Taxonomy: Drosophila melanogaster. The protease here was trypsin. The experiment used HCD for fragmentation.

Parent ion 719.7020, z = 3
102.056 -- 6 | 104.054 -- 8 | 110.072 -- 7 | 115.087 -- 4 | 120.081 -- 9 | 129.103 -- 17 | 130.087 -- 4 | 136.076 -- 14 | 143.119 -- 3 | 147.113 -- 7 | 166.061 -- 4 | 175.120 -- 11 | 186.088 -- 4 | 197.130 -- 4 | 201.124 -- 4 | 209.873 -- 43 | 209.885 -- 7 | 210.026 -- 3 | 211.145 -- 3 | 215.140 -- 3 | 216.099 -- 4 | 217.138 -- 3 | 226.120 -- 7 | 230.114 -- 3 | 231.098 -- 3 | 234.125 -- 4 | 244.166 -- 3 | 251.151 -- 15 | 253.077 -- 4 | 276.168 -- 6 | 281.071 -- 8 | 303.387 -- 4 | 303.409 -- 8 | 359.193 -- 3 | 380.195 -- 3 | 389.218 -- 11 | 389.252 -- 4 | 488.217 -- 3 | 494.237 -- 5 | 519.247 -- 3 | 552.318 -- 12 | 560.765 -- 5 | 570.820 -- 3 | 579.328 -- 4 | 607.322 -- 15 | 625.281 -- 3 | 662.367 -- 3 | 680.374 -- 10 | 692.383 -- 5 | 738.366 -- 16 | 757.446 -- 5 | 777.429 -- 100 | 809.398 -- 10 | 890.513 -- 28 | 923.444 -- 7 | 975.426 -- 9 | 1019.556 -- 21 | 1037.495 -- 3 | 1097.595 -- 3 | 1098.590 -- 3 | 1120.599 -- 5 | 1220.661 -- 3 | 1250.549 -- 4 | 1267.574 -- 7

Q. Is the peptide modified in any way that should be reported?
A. No modifications to list.

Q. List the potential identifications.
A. LHENLMANNTELPQYLTR
Probability correct: 0.99
Other contenders: none in contention

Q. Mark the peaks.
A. Imm-E 102.056, Imm-M 104.054, Imm-H 110.072, Imm-Y 136.076, y1 175.120, internal AN 186.088, internal LT-H2O 197.130, internal LP 211.145, internal LT 215.140, internal NT 216.099, internal PQ 226.120, internal TE 231.098, b2 251.151, y2 276.168, b3 380.195, y6^2+ 389.218, y3 389.252, internal ENLM 488.217, b4 494.237, b9^2+ 519.247, y4 552.318, b10-H2O^2+ 560.765, a5 579.328, b5 607.322, b11-H2O^2+ 625.281, y5-H2O 662.367, y5 680.374, b6 738.366, y6 777.429, b7 809.398, y7 890.513, b8 923.444, y8 1019.556, b9 1037.495, y9 1120.599, b11-NH3 1250.549, b11 1267.574

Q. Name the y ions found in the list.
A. y1, y2, y3, y4, y5, y6, y7, y8 and y9.